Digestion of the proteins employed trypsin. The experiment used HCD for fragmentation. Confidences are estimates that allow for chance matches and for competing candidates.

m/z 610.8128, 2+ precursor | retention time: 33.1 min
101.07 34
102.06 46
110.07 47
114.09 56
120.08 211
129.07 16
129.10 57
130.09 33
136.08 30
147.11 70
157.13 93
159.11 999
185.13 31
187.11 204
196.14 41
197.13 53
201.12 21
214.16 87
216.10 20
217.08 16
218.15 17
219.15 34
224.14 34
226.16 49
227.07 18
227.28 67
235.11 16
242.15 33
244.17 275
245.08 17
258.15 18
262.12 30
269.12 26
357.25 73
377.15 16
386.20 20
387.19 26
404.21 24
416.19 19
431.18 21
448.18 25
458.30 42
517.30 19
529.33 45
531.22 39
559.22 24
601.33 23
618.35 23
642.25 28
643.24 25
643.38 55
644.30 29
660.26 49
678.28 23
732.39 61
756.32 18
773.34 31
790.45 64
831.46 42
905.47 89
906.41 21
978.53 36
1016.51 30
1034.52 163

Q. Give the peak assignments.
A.
102.06  immonium E
120.08  immonium F
129.10  y1-H2O+
130.09  y1-NH3+
147.11  y1+
159.11  a2+
187.11  b2+
217.08  int ED-CO
226.16  y2-H2O+
227.07  int ED-H2O
244.17  y2+
245.08  int ED
262.12  int FN
357.25  y3+
377.15  int DFN
431.18  b4+
448.18  int DFNA
458.30  y4+
529.33  y5+
643.38  y6+
790.45  y7+
905.47  y8+
1016.51  y9-H2O+
1034.52  y9+

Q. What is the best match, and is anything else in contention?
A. SVEDFNATLPK [99%]

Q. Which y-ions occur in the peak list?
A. y1, y2, y3, y4, y5, y6, y7, y8 and y9.

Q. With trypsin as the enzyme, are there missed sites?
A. The peptide contains none.

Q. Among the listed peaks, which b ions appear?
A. b2 and b4.

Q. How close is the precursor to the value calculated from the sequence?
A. A theoretical m/z of 610.8115 puts the error at +2.1 ppm.